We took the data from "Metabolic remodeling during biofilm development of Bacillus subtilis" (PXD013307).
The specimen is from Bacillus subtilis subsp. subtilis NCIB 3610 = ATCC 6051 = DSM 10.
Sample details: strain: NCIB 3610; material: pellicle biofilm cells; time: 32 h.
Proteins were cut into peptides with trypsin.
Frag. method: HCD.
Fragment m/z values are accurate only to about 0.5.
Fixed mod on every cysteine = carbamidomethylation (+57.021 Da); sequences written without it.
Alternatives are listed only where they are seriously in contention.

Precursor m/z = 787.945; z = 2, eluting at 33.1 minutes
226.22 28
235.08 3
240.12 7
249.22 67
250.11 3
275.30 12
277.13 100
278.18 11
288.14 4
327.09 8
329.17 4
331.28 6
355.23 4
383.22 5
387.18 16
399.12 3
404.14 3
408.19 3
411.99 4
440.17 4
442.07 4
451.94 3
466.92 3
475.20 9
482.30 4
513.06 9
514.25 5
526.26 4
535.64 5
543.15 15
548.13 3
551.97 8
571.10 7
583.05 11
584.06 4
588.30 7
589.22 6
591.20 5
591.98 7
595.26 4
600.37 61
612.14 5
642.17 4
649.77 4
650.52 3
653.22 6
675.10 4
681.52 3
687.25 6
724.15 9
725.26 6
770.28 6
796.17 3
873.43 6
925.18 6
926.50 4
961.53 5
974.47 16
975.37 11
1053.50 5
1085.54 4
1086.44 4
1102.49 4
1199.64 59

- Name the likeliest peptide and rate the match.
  {"IYVPQTGEVIAEKK": 0.99}

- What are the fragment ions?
  a2 249.22, y2 275.30, b2 277.13, y3-NH3 387.18, y3 404.14, y4 475.20, y10^2+ 551.97, y5 588.30, y11^2+ 600.37, y12^2+ 649.77, y6 687.25, y8 873.43, y9 974.47, y9 isotope 975.37, y10-NH3 1085.54, y10-NH3 isotope 1086.44, y10 1102.49, y11 1199.64

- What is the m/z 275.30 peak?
  m/z 275.30, ion y2, the last 2 residues (KK), charge 1+.

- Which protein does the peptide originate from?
  Penicillin-binding protein 3 (pbpC, P42971), residues 311 to 324.

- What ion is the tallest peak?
  mz=277.13; ion=b2; description=the first 2 residues (IY), charge 1+

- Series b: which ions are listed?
  b2.